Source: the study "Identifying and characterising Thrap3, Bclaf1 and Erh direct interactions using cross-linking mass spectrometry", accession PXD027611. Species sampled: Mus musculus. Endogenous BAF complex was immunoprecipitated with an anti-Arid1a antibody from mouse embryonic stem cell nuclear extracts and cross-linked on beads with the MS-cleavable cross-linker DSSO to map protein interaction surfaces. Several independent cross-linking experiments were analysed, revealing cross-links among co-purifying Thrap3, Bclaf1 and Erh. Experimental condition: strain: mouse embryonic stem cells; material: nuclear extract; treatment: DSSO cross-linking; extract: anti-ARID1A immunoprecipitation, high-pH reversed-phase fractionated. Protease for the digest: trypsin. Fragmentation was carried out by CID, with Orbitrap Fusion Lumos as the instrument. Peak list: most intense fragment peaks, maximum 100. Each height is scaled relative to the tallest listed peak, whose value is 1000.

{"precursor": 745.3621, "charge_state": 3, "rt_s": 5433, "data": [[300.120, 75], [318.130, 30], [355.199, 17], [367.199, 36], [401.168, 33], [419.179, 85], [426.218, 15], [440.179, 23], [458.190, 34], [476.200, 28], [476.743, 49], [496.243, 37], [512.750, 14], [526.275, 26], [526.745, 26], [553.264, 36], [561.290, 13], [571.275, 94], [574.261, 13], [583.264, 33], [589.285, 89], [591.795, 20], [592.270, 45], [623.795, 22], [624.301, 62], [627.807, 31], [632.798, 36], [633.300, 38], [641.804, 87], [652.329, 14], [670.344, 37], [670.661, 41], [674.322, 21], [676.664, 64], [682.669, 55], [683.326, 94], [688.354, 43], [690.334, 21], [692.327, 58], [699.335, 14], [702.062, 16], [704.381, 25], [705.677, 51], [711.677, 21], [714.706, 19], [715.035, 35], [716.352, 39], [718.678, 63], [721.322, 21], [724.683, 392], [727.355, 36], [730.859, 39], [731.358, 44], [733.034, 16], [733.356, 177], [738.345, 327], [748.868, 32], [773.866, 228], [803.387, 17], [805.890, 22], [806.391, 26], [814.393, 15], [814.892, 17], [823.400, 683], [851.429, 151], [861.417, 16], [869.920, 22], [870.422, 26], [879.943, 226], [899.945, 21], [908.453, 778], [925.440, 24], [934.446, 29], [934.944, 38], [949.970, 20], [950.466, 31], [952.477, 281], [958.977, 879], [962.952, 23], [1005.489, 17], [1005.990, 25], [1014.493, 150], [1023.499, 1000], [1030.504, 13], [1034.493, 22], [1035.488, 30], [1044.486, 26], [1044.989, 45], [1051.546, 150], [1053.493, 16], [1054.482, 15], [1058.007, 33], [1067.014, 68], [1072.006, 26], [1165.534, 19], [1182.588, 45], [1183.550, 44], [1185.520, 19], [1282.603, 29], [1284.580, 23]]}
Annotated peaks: nothing assigned
Interpretation: no confident match